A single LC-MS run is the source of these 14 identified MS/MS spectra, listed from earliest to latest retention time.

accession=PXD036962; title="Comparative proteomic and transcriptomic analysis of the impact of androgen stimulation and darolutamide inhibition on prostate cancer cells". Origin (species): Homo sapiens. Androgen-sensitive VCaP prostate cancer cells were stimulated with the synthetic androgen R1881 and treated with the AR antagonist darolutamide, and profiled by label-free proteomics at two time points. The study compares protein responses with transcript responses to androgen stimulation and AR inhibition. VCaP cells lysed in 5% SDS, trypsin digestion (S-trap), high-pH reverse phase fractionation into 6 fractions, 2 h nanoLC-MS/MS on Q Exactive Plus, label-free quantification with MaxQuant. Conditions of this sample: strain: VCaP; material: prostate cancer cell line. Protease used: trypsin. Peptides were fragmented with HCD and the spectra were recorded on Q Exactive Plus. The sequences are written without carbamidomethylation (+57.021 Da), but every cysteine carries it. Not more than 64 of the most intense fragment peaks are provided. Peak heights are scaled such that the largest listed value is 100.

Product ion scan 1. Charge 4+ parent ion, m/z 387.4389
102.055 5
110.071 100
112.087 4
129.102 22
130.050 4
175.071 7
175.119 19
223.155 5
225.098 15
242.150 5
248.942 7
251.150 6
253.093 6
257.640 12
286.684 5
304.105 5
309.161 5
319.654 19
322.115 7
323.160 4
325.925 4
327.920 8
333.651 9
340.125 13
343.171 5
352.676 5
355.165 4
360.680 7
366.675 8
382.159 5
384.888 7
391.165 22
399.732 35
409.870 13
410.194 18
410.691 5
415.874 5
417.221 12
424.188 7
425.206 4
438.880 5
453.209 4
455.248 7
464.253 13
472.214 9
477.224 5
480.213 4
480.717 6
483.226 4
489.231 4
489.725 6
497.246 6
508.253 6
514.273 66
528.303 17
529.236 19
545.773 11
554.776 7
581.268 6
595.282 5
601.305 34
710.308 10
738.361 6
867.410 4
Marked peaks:
110.071	Imm-H
514.273	y4
601.305	y5
175.119	y1
225.098	int(SH)
340.125	int(DSH)
257.640	y4 2+
417.221	y3
545.773	y9-H2O 2+
554.776	y9 2+
322.115	int(DSH-H2O)
360.680	y6-H2O 2+
508.253	int(HLQE)
738.361	y6
497.246	y4-NH3
489.725	y8-NH3 2+
251.150	int(HL)
102.055	Imm-E
223.155	int(HL-CO)
242.150	int(LQ)
415.874	y10 3+
489.231	y8-H2O 2+
453.209	int(DSHL)
112.087	Imm-R-NH3
867.410	y7
425.206	y7-H2O 2+
483.226	y12 3+
Sequence: VDSHLQEHSPNQR
Match confidence: near certain
Lower-ranked matches: none
Modifications: none
Precursor error: -1.2 ppm
Bonds covered: 9 of 12

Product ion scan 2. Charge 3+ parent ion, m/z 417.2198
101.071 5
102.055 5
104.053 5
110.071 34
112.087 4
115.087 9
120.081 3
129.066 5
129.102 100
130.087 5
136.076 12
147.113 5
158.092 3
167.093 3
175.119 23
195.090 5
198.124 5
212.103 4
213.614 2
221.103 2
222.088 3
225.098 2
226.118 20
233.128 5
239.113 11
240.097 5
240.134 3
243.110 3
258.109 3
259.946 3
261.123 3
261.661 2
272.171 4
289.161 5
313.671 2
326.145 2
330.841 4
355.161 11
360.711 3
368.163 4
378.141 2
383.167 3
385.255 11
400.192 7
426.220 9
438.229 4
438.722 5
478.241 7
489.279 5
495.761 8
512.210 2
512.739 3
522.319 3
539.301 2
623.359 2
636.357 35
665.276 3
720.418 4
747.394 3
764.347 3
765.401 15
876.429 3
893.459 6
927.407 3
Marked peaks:
636.357	y5
110.071	Imm-H
175.119	y1
765.401	y6
355.161	int(PQE)
426.220	y3
495.761	y8 2+
893.459	y7
438.722	y7-NH3 2+
289.161	y2
102.055	Imm-E
104.053	Imm-M
101.071	Imm-Q
330.841	y8 3+
112.087	Imm-R-NH3
438.229	y7-H2O 2+
747.394	y6-H2O
158.092	y1-NH3
876.429	y7-NH3
539.301	y4
213.614	y3 2+
Sequence: MKPQEPIHNR
Match confidence: near certain
Lower-ranked matches: none
Modifications: none
Precursor error: -1.7 ppm
Bonds covered: 8 of 9

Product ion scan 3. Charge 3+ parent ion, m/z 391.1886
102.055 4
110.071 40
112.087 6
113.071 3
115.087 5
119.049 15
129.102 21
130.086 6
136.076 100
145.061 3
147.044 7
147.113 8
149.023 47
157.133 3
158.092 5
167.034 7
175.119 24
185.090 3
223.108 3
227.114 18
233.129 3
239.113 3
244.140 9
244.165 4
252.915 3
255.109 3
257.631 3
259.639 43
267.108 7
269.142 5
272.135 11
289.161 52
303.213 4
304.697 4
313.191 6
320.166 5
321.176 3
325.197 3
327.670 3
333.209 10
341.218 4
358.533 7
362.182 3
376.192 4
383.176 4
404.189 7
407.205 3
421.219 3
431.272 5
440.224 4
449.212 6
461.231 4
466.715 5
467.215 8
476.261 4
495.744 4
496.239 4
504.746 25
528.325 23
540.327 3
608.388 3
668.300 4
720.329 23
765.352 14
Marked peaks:
136.076	Imm-Y
289.161	y2
504.746	y8 2+
175.119	y1
765.352	y6
272.135	y2-NH3
404.189	y3
112.087	Imm-R-NH3
158.092	y1-NH3
495.744	y8-H2O 2+
668.300	y5
383.176	y6 2+
461.231	y7 2+
223.108	a2
407.205	b3
Sequence: YSRPYTDNR
Match confidence: near certain
Lower-ranked matches: none
Modifications: none
Precursor error: +1.9 ppm
Bonds covered: 7 of 8

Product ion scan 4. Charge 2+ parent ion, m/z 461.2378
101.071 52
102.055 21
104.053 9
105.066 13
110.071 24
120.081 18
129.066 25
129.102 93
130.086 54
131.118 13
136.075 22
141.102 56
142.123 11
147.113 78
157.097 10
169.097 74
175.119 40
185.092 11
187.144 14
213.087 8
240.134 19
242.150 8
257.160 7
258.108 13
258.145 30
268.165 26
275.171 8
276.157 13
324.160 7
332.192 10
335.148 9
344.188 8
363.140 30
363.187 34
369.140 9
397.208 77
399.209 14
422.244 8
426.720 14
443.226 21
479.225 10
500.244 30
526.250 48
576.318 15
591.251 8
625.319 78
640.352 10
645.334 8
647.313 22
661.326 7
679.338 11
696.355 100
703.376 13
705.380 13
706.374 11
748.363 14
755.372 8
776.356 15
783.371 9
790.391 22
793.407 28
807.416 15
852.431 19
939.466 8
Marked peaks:
696.355	y6
129.102	y1-H2O
147.113	y1
625.319	y5
397.208	y7 2+
169.097	int(AP)
141.102	int(AP-CO)
130.086	y1-NH3
101.071	a2
526.250	y4
363.187	y3
258.145	y2-H2O
793.407	y7
268.165	int(PAV)
129.066	b2
136.075	Imm-Y
102.055	Imm-E
240.134	int(APA)
276.157	y2
Sequence: GAPAVYSEK
Match confidence: near certain
Lower-ranked matches: none
Modifications: none
Precursor error: +0.8 ppm
Bonds covered: 7 of 8

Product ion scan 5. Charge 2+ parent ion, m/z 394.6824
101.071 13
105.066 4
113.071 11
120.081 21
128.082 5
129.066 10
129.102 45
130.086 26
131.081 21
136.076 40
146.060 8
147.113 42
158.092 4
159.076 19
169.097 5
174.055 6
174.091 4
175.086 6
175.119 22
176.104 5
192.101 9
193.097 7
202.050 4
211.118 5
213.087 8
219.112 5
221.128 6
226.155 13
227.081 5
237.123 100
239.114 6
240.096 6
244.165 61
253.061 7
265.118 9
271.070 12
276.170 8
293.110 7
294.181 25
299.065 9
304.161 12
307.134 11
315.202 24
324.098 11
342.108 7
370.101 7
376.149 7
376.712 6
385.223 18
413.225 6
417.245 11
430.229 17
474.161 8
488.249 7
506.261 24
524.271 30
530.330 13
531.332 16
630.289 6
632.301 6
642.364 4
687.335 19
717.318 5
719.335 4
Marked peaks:
244.165	y2
129.102	y1-H2O
147.113	y1
130.086	y1-NH3
315.202	y3
430.229	y4
226.155	y2-H2O
474.161	b4
Sequence: WGDDAPK
Match confidence: near certain
Lower-ranked matches: none
Modifications: none
Precursor error: +0.2 ppm
Bonds covered: 4 of 6

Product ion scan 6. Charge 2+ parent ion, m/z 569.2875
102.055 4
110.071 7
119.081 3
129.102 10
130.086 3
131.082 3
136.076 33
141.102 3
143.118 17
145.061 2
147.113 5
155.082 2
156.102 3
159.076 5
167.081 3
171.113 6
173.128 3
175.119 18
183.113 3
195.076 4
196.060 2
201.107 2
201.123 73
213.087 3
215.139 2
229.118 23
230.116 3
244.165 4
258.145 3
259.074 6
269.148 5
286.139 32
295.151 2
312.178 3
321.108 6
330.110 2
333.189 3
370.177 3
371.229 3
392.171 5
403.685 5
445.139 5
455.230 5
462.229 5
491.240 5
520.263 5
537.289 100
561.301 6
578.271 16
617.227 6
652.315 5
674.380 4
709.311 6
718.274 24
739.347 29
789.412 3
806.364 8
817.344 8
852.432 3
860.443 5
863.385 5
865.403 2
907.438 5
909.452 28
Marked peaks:
537.289	y4
201.123	a2
286.139	b3
739.347	y6
909.452	y8
229.118	b2
175.119	y1
143.118	int(IG-CO)
110.071	Imm-H
171.113	int(IG)
455.230	y8 2+
652.315	y5
520.263	y4-NH3
371.229	int(IGIS)
852.432	y7
370.177	y6 2+
312.178	y2
258.145	a3
213.087	int(DP)
295.151	y2-NH3
Sequence: DIGISDPQHR
Match confidence: near certain
Lower-ranked matches: none
Modifications: none
Precursor error: +2.6 ppm
Bonds covered: 7 of 9

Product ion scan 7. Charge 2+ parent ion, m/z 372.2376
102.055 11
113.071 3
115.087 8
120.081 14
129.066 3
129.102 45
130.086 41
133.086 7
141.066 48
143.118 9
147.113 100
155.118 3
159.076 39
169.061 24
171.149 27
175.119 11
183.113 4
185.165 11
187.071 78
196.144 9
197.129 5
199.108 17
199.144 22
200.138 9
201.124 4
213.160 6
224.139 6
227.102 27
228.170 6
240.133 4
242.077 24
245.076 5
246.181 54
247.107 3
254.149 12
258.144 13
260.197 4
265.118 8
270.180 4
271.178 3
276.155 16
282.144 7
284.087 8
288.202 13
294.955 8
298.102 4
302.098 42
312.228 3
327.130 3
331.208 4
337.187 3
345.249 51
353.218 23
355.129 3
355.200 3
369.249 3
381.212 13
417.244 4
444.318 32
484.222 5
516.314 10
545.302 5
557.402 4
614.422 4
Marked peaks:
147.113	y1
187.071	b2
246.181	y2
345.249	y3
129.102	y1-H2O
130.086	y1-NH3
159.076	a2
444.318	y4
171.149	int(VV-CO)
169.061	b2-H2O
199.144	int(VV)
381.212	b4-H2O
185.165	int(LV-CO)
102.055	a1
282.144	b3-H2O
228.170	y2-H2O
213.160	int(LV)
270.180	int(GLV)
557.402	y5
614.422	y6
312.228	int(LVV)
369.249	int(GLVV)
Sequence: EGLVVVK
Match confidence: near certain
Lower-ranked matches: none
Modifications: none
Precursor error: +2.4 ppm
Bonds covered: 6 of 6

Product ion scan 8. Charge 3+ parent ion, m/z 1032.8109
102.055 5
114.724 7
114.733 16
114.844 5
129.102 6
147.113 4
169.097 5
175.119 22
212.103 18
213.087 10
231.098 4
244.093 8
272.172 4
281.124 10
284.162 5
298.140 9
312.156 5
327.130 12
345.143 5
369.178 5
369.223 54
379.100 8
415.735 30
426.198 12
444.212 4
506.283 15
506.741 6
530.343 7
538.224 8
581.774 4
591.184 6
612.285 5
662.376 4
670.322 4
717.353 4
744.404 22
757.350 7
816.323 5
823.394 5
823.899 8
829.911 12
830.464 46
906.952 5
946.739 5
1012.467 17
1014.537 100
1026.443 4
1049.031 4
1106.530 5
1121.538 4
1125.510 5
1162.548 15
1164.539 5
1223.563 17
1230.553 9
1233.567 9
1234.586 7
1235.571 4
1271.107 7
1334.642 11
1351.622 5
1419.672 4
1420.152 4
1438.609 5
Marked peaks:
175.119	y1
1012.467	y10
1223.563	y12
1162.548	y23-NH3 2+
829.911	y17 2+
1233.567	b25-H2O 2+
298.140	y5-H2O 2+
538.224	b5-H2O
757.350	y7
1271.107	y25 2+
506.741	y10 2+
1351.622	y14
1438.609	b13
369.178	int(PAEA)
102.055	a1
906.952	y19 2+
612.285	y12 2+
1106.530	y22 2+
1235.571	y24 2+
1419.672	y28 2+
670.322	y6
231.098	a2
1049.031	y21 2+
Sequence: EEPAEAEEDRQPGPPLGAPNPSASGPPEDR
Match confidence: very likely
Lower-ranked matches: none
Modifications: none
Precursor error: +1.3 ppm
Bonds covered: 13 of 29

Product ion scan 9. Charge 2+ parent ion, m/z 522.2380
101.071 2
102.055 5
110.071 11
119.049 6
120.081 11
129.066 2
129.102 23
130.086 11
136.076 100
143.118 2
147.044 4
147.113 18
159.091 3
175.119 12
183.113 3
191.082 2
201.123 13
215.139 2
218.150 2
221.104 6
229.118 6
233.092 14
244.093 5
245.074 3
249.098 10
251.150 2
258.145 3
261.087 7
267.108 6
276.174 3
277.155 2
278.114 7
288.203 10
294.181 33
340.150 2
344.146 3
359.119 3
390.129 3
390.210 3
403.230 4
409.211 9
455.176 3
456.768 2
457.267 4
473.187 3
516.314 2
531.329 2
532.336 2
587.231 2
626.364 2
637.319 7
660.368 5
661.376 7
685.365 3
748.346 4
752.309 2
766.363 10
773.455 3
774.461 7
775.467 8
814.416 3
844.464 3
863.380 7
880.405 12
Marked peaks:
136.076	Imm-Y
294.181	y2
129.102	y1-H2O
147.113	y1
201.123	int(DL-CO)
880.405	y7
130.086	y1-NH3
120.081	Imm-F
766.363	y6
409.211	y3
278.114	b2
863.380	y7-NH3
261.087	b2-NH3
637.319	y5
229.118	int(DL)
244.093	int(NE)
102.055	Imm-E
748.346	y6-H2O
390.129	b3-NH3
359.119	int(NED)
344.146	int(DLD)
473.187	int(EDLD)
277.155	y2-NH3
Sequence: YNEDLDFK
Match confidence: near certain
Lower-ranked matches: none
Modifications: none
Precursor error: +0.7 ppm
Bonds covered: 6 of 7

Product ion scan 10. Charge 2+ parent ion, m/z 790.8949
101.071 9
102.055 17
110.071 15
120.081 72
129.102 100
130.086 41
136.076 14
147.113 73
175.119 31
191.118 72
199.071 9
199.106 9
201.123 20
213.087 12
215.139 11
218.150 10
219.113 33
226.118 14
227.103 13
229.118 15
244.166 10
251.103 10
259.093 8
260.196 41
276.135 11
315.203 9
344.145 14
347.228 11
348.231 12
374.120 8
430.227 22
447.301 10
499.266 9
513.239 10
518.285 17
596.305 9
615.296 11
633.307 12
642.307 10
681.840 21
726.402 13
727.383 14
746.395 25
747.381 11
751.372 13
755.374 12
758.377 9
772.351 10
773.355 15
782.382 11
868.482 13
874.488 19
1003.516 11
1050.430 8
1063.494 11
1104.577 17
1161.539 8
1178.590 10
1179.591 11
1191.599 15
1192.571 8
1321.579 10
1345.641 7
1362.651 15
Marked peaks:
129.102	y1-H2O
147.113	y1
120.081	Imm-F
191.118	a2
260.196	y2
130.086	y1-NH3
219.113	b2
746.395	y6
681.840	y12 2+
201.123	int(LD-CO)
874.488	y7
1104.577	y9
518.285	y4
102.055	Imm-E
1191.599	y10
1362.651	y12
229.118	int(LD)
633.307	y5
755.374	y13 2+
276.135	b3
1003.516	y8
615.296	y5-H2O
782.382	p-NH3 2+
1063.494	b10
1321.579	b12
596.305	y10 2+
259.093	int(EE)
374.120	int(DEE)
1345.641	y12-NH3
Sequence: AFGNSTEKLDEELK
Match confidence: near certain
Lower-ranked matches: none
Modifications: none
Precursor error: +1.4 ppm
Bonds covered: 12 of 13

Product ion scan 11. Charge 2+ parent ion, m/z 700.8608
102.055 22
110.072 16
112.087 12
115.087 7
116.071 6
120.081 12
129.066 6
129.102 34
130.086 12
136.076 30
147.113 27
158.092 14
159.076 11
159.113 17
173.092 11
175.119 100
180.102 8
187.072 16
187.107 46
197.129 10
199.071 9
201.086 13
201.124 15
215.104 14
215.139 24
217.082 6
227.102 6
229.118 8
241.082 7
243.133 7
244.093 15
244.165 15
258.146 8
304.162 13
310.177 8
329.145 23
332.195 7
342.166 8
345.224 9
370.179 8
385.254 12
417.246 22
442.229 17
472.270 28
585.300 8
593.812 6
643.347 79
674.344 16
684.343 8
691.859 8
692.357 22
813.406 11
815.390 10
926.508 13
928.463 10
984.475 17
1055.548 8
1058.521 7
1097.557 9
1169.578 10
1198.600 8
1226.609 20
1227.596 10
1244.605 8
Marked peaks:
175.119	y1
643.347	y10 2+
187.107	a2
472.270	y7 2+
215.139	int(EL-CO)
329.145	b3
102.055	Imm-E
417.246	y3
1226.609	b10
984.475	b8
674.344	y5
244.093	int(NE)
215.104	b2
158.092	y1-NH3
926.508	y7-NH3
304.162	y2
112.087	Imm-R-NH3
1097.557	b9
1055.548	y8-NH3
1198.600	a10
585.300	y9-NH3 2+
691.859	p-H2O 2+
243.133	int(EL)
593.812	y9 2+
Sequence: DVNELRQELER
Match confidence: near certain
Lower-ranked matches: none
Modifications: none
Precursor error: +1.1 ppm
Bonds covered: 8 of 10

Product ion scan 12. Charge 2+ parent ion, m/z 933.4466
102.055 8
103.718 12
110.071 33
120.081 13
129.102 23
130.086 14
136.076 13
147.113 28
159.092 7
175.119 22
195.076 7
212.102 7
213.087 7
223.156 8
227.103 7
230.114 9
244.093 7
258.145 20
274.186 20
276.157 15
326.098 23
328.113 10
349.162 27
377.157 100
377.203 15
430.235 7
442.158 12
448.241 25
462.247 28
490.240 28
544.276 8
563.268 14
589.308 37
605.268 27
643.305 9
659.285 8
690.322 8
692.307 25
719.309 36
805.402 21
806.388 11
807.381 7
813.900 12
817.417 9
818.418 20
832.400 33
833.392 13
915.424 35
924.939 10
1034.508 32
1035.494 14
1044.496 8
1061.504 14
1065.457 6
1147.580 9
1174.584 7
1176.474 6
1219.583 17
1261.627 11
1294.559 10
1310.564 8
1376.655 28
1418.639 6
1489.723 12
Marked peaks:
377.157	b3
719.309	b6
915.424	b8-H2O
832.400	b7
110.071	Imm-H
1034.508	y9
1376.655	y12
462.247	a4
490.240	b4
147.113	y1
349.162	a3
605.268	b5
692.307	y6
448.241	y4
129.102	y1-H2O
805.402	y7
258.145	y2-H2O
276.157	y2
377.203	y3
1061.504	b9
563.268	y5
130.086	y1-NH3
813.900	y14 2+
1489.723	y13
1261.627	y11
924.939	p-NH3 2+
643.305	b11-H2O 2+
1147.580	y10
230.114	int(TQ)
102.055	Imm-E
1174.584	b10
212.102	a2
430.235	y4-H2O
1418.639	b12
Sequence: [-17.0265]-QQHIDNITQIEDATEK
Match confidence: near certain
Lower-ranked matches: none
Modifications: cyclisation to pyroglutamate on the N-terminus
Precursor error: -0.9 ppm
Bonds covered: 13 of 15

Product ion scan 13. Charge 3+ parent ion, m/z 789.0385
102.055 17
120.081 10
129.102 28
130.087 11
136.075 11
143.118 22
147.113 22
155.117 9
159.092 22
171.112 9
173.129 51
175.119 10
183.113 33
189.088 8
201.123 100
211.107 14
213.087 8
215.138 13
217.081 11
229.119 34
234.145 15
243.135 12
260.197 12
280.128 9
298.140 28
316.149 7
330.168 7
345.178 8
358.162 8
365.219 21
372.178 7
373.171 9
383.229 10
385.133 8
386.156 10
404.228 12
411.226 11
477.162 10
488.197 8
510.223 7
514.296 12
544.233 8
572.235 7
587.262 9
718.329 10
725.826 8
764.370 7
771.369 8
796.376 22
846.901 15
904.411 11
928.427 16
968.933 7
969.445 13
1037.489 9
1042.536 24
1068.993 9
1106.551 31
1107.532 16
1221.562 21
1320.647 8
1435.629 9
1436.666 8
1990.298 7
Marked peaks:
201.123	a2
229.119	b2
1106.551	y9
129.102	y1-H2O
298.140	b3-H2O
1042.536	y9-CH4SO
147.113	y1
796.376	y14 2+
1221.562	y10
102.055	a1
928.427	b17 2+
234.145	y2
846.901	y15 2+
211.107	b2-H2O
215.138	int(IE-CO)
243.135	int(IE)
217.081	int(DT)
904.411	y16 2+
130.087	y1-NH3
411.226	b4-H2O
718.329	y12 2+
373.171	int(DTGV)
1068.993	y19 2+
345.178	y3-H2O
213.087	int(DP)
189.088	int(DT-CO)
358.162	int(IED)
1320.647	y11
968.933	y17 2+
316.149	b3
330.168	int(SIE)
510.223	y4
Sequence: EVSIEDTGVDVDPEKLEM[+15.9949]ESK
Match confidence: near certain
Lower-ranked matches: none
Modifications: oxidation on M18
Precursor error: +2.0 ppm
Bonds covered: 13 of 20

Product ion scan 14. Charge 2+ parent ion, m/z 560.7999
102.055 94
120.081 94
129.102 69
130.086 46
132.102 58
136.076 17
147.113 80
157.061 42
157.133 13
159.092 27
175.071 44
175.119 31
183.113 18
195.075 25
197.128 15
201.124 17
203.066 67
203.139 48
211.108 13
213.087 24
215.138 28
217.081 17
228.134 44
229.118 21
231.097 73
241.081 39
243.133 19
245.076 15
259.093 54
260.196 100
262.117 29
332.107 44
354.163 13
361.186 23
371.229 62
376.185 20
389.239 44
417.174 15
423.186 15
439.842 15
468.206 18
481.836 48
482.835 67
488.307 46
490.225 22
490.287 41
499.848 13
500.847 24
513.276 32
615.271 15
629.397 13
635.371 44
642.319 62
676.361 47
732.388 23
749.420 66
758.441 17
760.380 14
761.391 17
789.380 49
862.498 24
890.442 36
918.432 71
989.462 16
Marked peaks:
260.196	y2
102.055	a1
120.081	Imm-F
147.113	y1
231.097	a2
129.102	y1-H2O
749.420	y6
371.229	y3-H2O
259.093	b2
488.307	y4
130.086	y1-NH3
635.371	y5
389.239	y3
241.081	b2-H2O
862.498	y7
732.388	y6-NH3
361.186	int(NFV)
490.225	int(NFVE)
376.185	int(FVE)
468.206	b4-H2O
615.271	b5-H2O
354.163	b3-H2O
Sequence: EEINFVEIK
Match confidence: near certain
Lower-ranked matches: none
Modifications: none
Precursor error: +3.6 ppm
Bonds covered: 7 of 8